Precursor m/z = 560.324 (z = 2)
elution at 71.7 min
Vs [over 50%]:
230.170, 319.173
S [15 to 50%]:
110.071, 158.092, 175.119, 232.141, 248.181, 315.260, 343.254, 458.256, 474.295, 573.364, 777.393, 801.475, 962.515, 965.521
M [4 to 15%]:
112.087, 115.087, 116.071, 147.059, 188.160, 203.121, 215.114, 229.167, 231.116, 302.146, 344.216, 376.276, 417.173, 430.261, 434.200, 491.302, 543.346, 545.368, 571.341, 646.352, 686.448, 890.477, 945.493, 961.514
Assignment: [TMT6plex]-IMVLDSGR
P(correct): 99%
Other candidates: none close
Molecular formula: C45[13C]4H87N12[15N]O14S; Intensity explained: 71%; Cleavages seen: 7 of 7; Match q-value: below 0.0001; Species: Homo sapiens; Observed mass: 1118.633 Da; Order not shown by the fragments: none
Labelled peaks: [(319.173, "y3"), (230.170, "whole tag"), (474.295, "b2"), (175.119, "y1"), (573.364, "b3"), (801.475, "b5"), (158.092, "y1-NH3"), (343.254, "b1"), (315.260, "a1"), (777.393, "y7"), (232.141, "y2"), (215.114, "y2-NH3"), (112.087, "imm R-NH3"), (686.448, "b4"), (302.146, "y3-NH3"), (231.116, "MV internal"), (545.368, "a3"), (646.352, "y6"), (203.121, "MV-CO internal"), (434.200, "y4"), (417.173, "y4-NH3")]

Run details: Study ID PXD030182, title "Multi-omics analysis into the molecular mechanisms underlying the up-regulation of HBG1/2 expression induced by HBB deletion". Species of origin: Homo sapiens. FASP trypsin digestion, 6-plex TMT labelling, HPLC peptide fractionation, TiO2 phosphopeptide enrichment; nano-LC (EASY-nLC 1000) C18 gradient with formic acid/acetonitrile, Orbitrap Exploris 480, DDA top-15 HCD. Experimental condition: strain: HUDEP2; material: cells; mixed conditions: wild type and HBB knockout. Protein cleavage by trypsin. Spectra were acquired by HCD fragmentation.